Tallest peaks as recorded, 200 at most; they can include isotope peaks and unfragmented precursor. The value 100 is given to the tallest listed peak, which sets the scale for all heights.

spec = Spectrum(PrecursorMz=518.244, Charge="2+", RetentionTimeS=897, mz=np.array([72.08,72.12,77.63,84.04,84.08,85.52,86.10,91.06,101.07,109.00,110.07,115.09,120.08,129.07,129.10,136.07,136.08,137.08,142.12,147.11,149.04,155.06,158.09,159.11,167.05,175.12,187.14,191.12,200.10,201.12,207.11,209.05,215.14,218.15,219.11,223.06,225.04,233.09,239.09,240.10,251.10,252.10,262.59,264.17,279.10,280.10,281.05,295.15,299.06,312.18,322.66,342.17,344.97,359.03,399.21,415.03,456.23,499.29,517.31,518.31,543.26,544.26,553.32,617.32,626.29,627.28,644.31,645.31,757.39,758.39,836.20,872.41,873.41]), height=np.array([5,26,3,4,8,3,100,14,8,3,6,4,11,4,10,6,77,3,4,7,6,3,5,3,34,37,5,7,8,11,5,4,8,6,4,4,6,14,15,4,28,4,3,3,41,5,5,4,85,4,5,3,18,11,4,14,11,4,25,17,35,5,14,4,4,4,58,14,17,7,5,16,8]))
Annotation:
m/z 175.12: y1
m/z 312.18: y2
m/z 399.21: y3
m/z 456.23: y4
m/z 543.26: y5
m/z 644.31: y6
m/z 322.66: y6²⁺
m/z 757.39: y7
m/z 279.10: b2
m/z 158.09: y1-NH3
m/z 295.15: y2-NH3
m/z 626.29: y6-H2O
m/z 627.28: y6-NH3
m/z 251.10: a2
m/z 187.14: internal-IT-CO
m/z 215.14: internal-IT
m/z 86.10: L/I immonium
m/z 110.07: H immonium
m/z 136.08: Y immonium
m/z 137.08: Y immonium+i
m/z 252.10: a2+i
m/z 280.10: b2+i
m/z 544.26: y5+i
m/z 645.31: y6+i
Likeliest peptide: YDITSGSHR (99%)
PTMs: none
Chemical formula: C43H66N14O16
Calculated mass: 1034.4781 Da
Intensity explained: 49%
Backbone bonds with an ion: 7 of 8
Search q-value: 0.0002

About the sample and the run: Sample source (organism): Nitrospira moscoviensis. The sample: run type: fraction series; strain: M-1; genome: NZ_CP011801.1; material: cells; medium: NOB mineral salts medium with nitrite; setting: membrane bioreactor, steady state; extract: soluble protein fraction, high pH reversed-phase fractionated; fraction: high pH fraction 3. The protease here was trypsin. These spectra were measured on Q Exactive.